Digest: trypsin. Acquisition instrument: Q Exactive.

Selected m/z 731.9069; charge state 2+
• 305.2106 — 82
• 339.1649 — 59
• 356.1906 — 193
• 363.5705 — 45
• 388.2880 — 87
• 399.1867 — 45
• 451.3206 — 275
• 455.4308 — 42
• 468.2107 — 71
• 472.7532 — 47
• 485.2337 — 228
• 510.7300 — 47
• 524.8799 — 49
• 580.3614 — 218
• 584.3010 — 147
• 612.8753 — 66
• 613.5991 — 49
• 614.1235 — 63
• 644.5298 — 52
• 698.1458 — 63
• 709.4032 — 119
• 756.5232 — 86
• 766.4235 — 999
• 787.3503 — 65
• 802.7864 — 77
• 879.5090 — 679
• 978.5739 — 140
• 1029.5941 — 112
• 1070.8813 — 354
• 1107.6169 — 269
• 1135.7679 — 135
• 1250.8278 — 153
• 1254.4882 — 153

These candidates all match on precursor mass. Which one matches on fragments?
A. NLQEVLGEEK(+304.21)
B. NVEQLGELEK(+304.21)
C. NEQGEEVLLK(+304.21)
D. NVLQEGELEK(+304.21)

A - NLQEVLGEEK(+304.21). Matched b and y ion counts: 10 for A, 4 for B, 1 for C and 4 for D.

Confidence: high
Ions assigned:
305.2106,tag ion
339.1649,b3-NH3
356.1906,b3
451.3206,y1
468.2107,b4-NH3
485.2337,b4
580.3614,y2
584.3010,b5
709.4032,y3
766.4235,y4
879.5090,y5
978.5739,y6
1107.6169,y7